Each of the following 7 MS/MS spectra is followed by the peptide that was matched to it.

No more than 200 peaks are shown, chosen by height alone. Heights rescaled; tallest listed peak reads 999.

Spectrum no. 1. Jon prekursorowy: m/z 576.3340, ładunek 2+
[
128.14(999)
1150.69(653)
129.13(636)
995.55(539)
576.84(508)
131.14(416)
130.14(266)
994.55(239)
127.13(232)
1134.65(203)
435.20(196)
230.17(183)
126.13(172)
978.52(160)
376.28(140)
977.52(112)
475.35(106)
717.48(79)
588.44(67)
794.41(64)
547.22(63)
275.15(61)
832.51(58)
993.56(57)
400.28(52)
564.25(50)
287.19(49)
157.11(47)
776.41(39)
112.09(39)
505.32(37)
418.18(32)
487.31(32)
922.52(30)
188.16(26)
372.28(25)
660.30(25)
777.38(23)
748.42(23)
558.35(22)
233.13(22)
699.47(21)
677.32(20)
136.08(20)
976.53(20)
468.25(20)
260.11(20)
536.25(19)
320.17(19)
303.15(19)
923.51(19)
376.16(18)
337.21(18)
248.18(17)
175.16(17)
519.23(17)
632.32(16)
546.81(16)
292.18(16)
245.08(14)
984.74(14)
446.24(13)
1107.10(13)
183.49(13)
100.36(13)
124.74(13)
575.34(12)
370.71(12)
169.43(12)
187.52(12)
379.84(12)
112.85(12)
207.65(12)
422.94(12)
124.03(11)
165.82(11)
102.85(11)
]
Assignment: RYDEIVK[TMT6plex] - 99%
Explained intensity: 54%
Ion assignments: 376.28 is y1, 475.35 is y2, 588.44 is y3, 717.48 is y4, 832.51 is y5, 320.17 is b2, 435.20 is b3, 564.25 is b4, 776.41 is b6, 699.47 is y4-H2O, 303.15 is b2-NH3, 418.18 is b3-NH3, 547.22 is b4-NH3, 660.30 is b5-NH3, 292.18 is a2, 536.25 is a4, 245.08 is internal-DE, 112.09 is imm. R-NH3, 136.08 is imm. Y, 230.17 is whole tag, 126.13 is reporter ion, 127.13 is reporter ion, 128.14 is reporter ion, 129.13 is reporter ion, 130.14 is reporter ion, 131.14 is reporter ion

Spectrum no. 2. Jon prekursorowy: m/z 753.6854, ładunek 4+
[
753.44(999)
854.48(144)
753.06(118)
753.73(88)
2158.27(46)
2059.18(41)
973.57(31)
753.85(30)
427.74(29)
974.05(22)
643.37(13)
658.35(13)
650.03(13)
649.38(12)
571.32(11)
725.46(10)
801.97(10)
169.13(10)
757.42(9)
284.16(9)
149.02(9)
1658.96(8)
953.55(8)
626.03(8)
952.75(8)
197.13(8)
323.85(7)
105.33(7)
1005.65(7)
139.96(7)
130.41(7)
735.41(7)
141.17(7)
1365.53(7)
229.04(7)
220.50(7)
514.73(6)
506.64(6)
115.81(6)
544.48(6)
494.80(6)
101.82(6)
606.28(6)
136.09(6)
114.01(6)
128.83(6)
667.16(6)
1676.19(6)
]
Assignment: IGTSPLK[TMT6plex]EDK[TMT6plex]EAFAIVPVSPAEVR - 90%
Explained intensity: 20%
Ion assignments: 571.32 is y5, 658.35 is y6, 757.42 is y7, 854.48 is y8, 427.74 is y8^2+, 953.55 is y9, 973.57 is b14^2+, 649.38 is b14^3+, 2059.18 is b15, 2158.27 is b16, 169.13 is internal-VP-CO, 197.13 is internal-VP

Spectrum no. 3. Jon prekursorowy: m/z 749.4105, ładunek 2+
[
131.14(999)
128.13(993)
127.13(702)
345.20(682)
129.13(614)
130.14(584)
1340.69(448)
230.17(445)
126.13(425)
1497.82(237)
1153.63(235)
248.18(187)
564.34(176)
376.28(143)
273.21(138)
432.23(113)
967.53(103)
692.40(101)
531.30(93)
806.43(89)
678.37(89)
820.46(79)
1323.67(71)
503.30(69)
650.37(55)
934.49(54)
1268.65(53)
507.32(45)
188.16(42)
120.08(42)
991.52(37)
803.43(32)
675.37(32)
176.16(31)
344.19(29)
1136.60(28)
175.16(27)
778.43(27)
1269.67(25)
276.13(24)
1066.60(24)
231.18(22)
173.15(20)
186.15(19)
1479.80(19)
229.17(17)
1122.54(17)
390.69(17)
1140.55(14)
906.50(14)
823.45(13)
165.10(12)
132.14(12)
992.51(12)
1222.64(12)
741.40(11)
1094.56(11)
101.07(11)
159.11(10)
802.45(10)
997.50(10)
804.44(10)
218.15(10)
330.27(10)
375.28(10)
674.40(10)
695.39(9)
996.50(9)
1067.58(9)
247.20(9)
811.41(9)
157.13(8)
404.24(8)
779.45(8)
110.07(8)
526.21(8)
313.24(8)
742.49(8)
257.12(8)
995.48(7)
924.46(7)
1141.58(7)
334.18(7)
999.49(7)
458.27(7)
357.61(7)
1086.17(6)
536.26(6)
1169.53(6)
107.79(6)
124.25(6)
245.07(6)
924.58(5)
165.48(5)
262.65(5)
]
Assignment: [TMT6plex]-N[Deamidated]SVFQQGMK[TMT6plex] - 99%
Explained intensity: 83%
Ion assignments: 376.28 is y1, 507.32 is y2, 564.34 is y3, 692.40 is y4, 820.46 is y5, 967.53 is y6, 1066.60 is y7, 1153.63 is y8, 345.20 is b1, 432.23 is b2, 531.30 is b3, 678.37 is b4, 806.43 is b5, 934.49 is b6, 991.52 is b7, 1122.54 is b8, 675.37 is y4-NH3, 803.43 is y5-NH3, 1136.60 is y8-NH3, 404.24 is a2, 503.30 is a3, 650.37 is a4, 778.43 is a5, 1094.56 is a8, 1497.82 is precursor, 257.12 is internal-QQ, 276.13 is internal-FQ, 334.18 is internal-SVF, 101.07 is imm. Q, 120.08 is imm. F, 230.17 is whole tag, 126.13 is reporter ion, 127.13 is reporter ion, 128.13 is reporter ion, 129.13 is reporter ion, 130.14 is reporter ion, 131.14 is reporter ion, 132.14 is reporter ion 13C, 231.18 is whole tag 13C

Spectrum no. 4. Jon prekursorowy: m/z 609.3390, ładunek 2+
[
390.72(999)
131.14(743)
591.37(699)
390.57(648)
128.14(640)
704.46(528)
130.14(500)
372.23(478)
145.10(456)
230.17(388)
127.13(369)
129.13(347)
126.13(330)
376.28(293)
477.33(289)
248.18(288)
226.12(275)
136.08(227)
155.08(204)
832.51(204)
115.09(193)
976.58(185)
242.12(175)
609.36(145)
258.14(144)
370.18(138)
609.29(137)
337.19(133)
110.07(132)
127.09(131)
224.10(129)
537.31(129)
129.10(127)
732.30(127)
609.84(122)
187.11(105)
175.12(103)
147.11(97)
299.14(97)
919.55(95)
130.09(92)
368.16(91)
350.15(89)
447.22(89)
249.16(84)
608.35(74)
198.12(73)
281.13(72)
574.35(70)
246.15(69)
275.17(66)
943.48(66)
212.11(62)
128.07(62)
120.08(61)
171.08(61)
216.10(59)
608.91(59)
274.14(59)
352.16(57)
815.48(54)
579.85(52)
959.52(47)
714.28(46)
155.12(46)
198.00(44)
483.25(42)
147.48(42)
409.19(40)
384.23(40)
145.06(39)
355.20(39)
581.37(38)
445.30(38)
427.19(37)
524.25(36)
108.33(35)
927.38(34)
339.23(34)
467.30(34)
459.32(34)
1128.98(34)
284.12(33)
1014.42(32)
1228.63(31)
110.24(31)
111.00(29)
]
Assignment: SGPGSQLNTK[TMT6plex] - 99%
Explained intensity: 48%
Ion assignments: 376.28 is y1, 477.33 is y2, 591.37 is y3, 704.46 is y4, 832.51 is y5, 919.55 is y6, 976.58 is y7, 537.31 is y8^2+, 145.06 is b2, 242.12 is b3, 299.14 is b4, 459.32 is y2-H2O, 574.35 is y3-NH3, 815.48 is y5-NH3, 224.10 is b3-H2O, 281.13 is b4-H2O, 368.16 is b5-H2O, 212.11 is internal-GPG, 370.18 is internal-PGSQ, 230.17 is whole tag, 126.13 is reporter ion, 127.13 is reporter ion, 128.14 is reporter ion, 129.13 is reporter ion, 130.14 is reporter ion, 131.14 is reporter ion

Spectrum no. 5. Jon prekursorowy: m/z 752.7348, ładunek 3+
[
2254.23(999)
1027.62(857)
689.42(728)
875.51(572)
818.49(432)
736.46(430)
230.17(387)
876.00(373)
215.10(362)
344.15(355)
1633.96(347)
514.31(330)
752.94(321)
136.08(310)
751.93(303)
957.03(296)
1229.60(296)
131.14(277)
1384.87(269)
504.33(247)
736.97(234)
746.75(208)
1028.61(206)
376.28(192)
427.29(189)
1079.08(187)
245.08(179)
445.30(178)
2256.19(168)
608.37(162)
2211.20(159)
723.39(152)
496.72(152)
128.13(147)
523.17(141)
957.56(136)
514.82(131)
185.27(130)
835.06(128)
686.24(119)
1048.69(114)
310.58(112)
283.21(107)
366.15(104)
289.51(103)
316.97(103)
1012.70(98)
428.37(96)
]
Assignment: VDEYDYSK[TMT6plex]PIQGQQK[TMT6plex] - 99%
Explained intensity: 56%
Ion assignments: 376.28 is y1, 504.33 is y2, 689.42 is y4, 1027.62 is y7, 514.31 is y7^2+, 1384.87 is y8, 736.46 is y9^2+, 875.51 is y11^2+, 957.03 is y12^2+, 1079.08 is y14^2+, 215.10 is b2, 344.15 is b3, 1229.60 is b8, 2256.19 is precursor, 245.08 is internal-DE, 523.17 is internal-DEYD, 608.37 is internal-YSK[TMT6plex], 723.39 is internal-DYSK[TMT6plex], 136.08 is imm. Y, 230.17 is whole tag, 128.13 is reporter ion, 131.14 is reporter ion

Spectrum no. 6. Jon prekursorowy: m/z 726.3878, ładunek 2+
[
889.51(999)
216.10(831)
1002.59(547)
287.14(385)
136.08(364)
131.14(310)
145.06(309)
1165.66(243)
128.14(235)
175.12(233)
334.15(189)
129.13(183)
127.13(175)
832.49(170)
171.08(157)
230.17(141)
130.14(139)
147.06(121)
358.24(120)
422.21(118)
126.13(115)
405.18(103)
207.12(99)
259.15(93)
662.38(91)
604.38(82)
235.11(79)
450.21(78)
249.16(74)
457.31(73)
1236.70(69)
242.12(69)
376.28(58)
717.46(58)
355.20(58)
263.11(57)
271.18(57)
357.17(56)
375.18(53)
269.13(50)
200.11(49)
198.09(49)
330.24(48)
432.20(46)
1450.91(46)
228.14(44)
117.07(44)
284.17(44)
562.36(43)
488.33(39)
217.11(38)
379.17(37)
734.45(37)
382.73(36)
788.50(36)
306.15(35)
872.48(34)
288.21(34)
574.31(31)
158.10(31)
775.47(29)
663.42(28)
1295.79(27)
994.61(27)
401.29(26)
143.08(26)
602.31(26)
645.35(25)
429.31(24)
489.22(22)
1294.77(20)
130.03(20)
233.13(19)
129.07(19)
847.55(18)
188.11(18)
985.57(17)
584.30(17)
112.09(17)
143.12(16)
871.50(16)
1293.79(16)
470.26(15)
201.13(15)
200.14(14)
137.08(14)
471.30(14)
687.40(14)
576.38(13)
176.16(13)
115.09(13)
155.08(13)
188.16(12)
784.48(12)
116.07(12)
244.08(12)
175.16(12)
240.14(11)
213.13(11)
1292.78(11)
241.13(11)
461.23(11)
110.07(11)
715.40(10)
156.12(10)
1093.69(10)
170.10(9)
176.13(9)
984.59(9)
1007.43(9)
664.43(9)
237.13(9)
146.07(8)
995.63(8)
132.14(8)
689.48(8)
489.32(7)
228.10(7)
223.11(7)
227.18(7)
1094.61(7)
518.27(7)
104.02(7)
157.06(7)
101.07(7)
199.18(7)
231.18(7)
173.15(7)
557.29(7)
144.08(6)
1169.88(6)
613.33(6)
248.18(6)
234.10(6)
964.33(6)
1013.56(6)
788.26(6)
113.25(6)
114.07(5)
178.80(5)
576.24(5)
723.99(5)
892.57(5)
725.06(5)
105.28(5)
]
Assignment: SGAAYIGGIC[Propionamide]SLLR - 99%
Explained intensity: 74%
Ion assignments: 175.12 is y1, 288.21 is y2, 401.29 is y3, 488.33 is y4, 662.38 is y5, 775.47 is y6, 832.49 is y7, 889.51 is y8, 1002.59 is y9, 1165.66 is y10, 1236.70 is y11, 145.06 is b2, 216.10 is b3, 287.14 is b4, 450.21 is b5, 158.10 is y1-NH3, 271.18 is y2-NH3, 471.30 is y4-NH3, 645.35 is y5-NH3, 871.50 is y8-H2O, 872.48 is y8-NH3, 984.59 is y9-H2O, 985.57 is y9-NH3, 198.09 is b3-H2O, 269.13 is b4-H2O, 432.20 is b5-H2O, 602.31 is b7-H2O, 117.07 is a2, 188.11 is a3, 259.15 is a4, 422.21 is a5, 101.07 is internal-GA-CO, 115.09 is internal-AA-CO, 129.07 is internal-GA, 143.08 is internal-AA, 200.11 is internal-GAA, 201.13 is internal-SL, 207.12 is internal-AY-CO, 228.14 is internal-IGG, 235.11 is internal-AY, 306.15 is internal-AAY, 357.17 is internal-IC[Propionamide]S-H2O, 375.18 is internal-IC[Propionamide]S, 112.09 is imm. R-NH3, 136.08 is imm. Y, 126.13 is reporter ion, 127.13 is reporter ion, 128.14 is reporter ion, 129.13 is reporter ion, 130.14 is reporter ion, 131.14 is reporter ion, 132.14 is reporter ion 13C, 137.08 is imm. Y 13C, 146.07 is b2 13C, 176.13 is y1 13C, 217.11 is b3 13C

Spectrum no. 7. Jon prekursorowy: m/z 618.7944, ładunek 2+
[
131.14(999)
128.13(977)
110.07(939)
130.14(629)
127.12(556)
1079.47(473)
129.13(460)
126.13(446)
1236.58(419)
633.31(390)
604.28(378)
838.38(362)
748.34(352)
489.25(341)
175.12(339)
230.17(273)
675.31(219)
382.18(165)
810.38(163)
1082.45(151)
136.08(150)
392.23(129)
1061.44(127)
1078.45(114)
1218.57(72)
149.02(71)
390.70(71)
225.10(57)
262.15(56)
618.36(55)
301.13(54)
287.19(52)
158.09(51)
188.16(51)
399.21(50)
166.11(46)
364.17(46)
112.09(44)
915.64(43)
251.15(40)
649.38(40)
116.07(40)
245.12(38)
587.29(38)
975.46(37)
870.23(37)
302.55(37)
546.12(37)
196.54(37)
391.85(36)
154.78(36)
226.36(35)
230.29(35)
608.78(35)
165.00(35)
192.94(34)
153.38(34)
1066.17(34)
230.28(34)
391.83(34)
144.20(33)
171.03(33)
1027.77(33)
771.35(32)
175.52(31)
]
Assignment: [TMT6plex]-GSN[Deamidated]DAYHSR - 99%
Explained intensity: 79%
Ion assignments: 175.12 is y1, 262.15 is y2, 399.21 is y3, 633.31 is y5, 748.34 is y6, 287.19 is b1, 489.25 is b3, 604.28 is b4, 675.31 is b5, 838.38 is b6, 158.09 is y1-NH3, 245.12 is y2-NH3, 382.18 is y3-NH3, 810.38 is a6, 1236.58 is precursor, 225.10 is internal-HS, 301.13 is internal-YH, 110.07 is imm. H, 112.09 is imm. R-NH3, 136.08 is imm. Y, 230.17 is whole tag, 126.13 is reporter ion, 127.12 is reporter ion, 128.13 is reporter ion, 129.13 is reporter ion, 130.14 is reporter ion, 131.14 is reporter ion

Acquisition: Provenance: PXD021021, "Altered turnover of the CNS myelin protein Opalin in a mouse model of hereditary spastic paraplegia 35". The analysed material came from Mus musculus. The sample was digested using trypsin. Data acquired on LTQ Orbitrap Velos. Note that fragments of known charge are reported as if singly charged.